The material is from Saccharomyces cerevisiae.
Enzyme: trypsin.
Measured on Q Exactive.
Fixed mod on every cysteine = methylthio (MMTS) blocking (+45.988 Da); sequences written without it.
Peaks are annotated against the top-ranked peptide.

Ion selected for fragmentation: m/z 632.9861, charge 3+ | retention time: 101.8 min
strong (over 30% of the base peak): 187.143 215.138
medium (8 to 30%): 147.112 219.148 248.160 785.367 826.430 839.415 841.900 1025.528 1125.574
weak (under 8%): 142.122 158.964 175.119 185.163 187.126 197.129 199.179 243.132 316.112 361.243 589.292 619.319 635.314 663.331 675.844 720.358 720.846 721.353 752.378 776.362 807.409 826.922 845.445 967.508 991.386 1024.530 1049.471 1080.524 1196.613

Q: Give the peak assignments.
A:
147.11 y1 +K
248.16 y2 +T
361.24 y3 +L
752.38 y6 +EFD
839.42 y7 +S
967.51 y8 +K
1024.53 y9 +G
1125.57 y10 +T
1196.61 y11 +A
663.33 y12^2+ +E
720.85 y13^2+ +D
785.37 y14^2+ +E
841.90 y15^2+ +I
215.14 b2 +TL
776.36 y14-18^2+
197.13 b2-18
187.14 a2
243.13 internal IE
316.11 internal DEA
721.35 y13^2+ 13C
1025.53 y9 13C

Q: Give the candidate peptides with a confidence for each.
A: TLIEDEATGKSEFDLTK (0.99)

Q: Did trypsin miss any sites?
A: Yes: after K10 (1 in all).

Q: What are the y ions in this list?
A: y1, y2, y3, y6, y7, y8, y9, y10, y11, y12, y13, y14 and y15.

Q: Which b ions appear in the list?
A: b2.